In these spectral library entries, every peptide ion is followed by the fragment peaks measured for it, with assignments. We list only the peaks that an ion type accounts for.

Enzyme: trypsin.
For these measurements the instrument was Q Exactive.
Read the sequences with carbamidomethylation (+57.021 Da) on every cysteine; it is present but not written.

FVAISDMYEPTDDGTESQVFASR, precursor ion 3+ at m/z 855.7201
157.134 84 internal-AI-CO
158.092 83 y1-NH3+
171.113 147 internal-VA
175.119 371 y1+
181.097 52 internal-PT-H2O
185.129 42 internal-AI
199.107 78 internal-PT
203.102 39 internal-TE-CO
209.092 309 internal-EP-H2O
213.088 72 internal-TE-H2O
216.098 92 internal-SQ
219.115 31 internal-FA
219.149 757 a2+
227.103 161 internal-EP
231.098 216 internal-TE
245.125 64 y2-NH3+
247.144 703 b2+
262.151 205 y2+
265.119 51 internal-YE-CO
267.116 63 internal-MY-CO
293.114 84 internal-YE
295.111 62 internal-MY
296.124 68 internal-PTD-H2O
314.098 48 internal-TDD-H2O
314.135 174 internal-PTD
316.160 67 y3-NH3+
318.182 481 b3+
332.111 46 internal-TDD
333.188 319 y3+
334.107 49 internal-SDM
429.163 236 internal-PTDD
463.233 49 y4-NH3+
480.258 999 y4+
579.327 583 y5+
707.388 314 y6+
746.837 66 y14-NH3++
755.349 70 y14++
794.413 923 y7+
923.455 734 y8+
1063.534 90 y10-H2O+
1081.535 373 y10+
1196.544 117 y11+
1311.581 135 y12+
Match confidence: 99%

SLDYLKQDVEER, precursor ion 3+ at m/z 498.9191
173.128 964 a2+
175.119 999 y1+
201.124 480 b2+
304.162 303 y2+
433.198 85 y3+
532.263 170 y4+
590.310 113 y9++
647.295 126 y5+
758.333 137 y6-NH3+
775.362 496 y6+
903.450 279 y7+
Match confidence: 99%